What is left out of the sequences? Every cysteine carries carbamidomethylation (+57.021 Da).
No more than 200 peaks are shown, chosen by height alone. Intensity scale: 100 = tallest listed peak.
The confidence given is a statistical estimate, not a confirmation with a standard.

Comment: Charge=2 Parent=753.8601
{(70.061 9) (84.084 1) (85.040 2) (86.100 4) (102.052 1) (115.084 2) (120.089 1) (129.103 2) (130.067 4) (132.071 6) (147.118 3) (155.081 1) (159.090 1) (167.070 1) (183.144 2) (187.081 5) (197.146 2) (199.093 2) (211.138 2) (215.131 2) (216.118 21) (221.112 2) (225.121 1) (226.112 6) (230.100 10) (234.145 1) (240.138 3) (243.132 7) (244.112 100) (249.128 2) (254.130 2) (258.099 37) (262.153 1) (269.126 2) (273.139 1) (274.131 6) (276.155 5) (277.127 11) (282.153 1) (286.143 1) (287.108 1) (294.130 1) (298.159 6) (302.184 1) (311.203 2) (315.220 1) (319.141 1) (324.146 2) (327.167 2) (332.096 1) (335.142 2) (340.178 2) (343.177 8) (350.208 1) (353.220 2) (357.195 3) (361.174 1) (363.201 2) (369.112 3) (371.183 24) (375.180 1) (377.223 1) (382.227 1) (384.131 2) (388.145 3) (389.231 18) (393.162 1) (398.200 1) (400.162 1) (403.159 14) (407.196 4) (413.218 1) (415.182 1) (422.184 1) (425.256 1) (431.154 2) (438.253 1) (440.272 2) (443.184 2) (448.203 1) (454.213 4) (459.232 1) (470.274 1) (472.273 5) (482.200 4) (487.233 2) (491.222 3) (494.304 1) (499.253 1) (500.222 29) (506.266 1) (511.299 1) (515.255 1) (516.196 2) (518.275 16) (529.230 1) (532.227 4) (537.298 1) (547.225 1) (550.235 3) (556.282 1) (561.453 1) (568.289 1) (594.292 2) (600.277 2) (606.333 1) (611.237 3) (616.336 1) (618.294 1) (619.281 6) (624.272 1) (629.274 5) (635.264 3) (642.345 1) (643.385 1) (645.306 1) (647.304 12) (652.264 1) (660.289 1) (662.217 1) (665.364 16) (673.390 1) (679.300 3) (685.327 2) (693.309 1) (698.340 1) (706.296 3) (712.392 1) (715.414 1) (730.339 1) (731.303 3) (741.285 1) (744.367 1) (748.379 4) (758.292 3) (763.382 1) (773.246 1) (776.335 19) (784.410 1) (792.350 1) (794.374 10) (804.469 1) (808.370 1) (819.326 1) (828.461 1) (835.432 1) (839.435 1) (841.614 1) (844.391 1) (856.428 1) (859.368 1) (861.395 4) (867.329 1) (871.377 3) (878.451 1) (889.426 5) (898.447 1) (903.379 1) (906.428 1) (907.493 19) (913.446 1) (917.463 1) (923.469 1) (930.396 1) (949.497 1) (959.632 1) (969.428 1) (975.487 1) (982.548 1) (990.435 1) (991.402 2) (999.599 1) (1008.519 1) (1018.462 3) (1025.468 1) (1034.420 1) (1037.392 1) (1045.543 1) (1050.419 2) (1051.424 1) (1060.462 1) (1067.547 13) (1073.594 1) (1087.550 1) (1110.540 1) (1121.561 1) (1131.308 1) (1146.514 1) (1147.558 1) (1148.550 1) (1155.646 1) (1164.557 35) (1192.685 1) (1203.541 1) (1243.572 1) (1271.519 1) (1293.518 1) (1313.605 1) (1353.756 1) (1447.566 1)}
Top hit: GWVPCLEFELEK - very high, 99%
Modified residues: only the fixed ones; Chemical formula: C70H103N15O20S; Calculated mass: 1505.7225 Da; Error: -11.1 ppm; Backbone bonds with an ion: 10 of 11; Residues the ladder does not order: G1-W2
Peak identities: 147.12 [y1], 276.16 [y2], 389.23 [y3], 518.28 [y4], 665.36 [y5], 794.37 [y6], 907.49 [y7], 1067.55 [y8], 1164.56 [y9], 244.11 [b2], 343.18 [b3], 600.28 [b5], 129.10 [y1-H2O], 1147.56 [y9-NH3], 216.12 [a2], 225.12 [internal LE-H2O], 243.13 [internal LE], 371.18 [internal PCL], 500.22 [internal PCLE], 550.24 [internal CLEF], 776.34 [internal PCLEFE], 84.08 [imm(K-NH3)], 86.10 [imm(L/I)], 1148.55 [y9-NH3 iso1]

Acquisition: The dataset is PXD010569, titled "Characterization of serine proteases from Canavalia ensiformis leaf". This one is from Canavalia ensiformis. Experimental condition: run type: fraction series; material: leaf; extract: water extract, benzamidine-sepharose affinity eluate (serine protease enriched); fraction: gel band 11. Protein digestion was performed with trypsin. Source instrument: Q-Tof micro.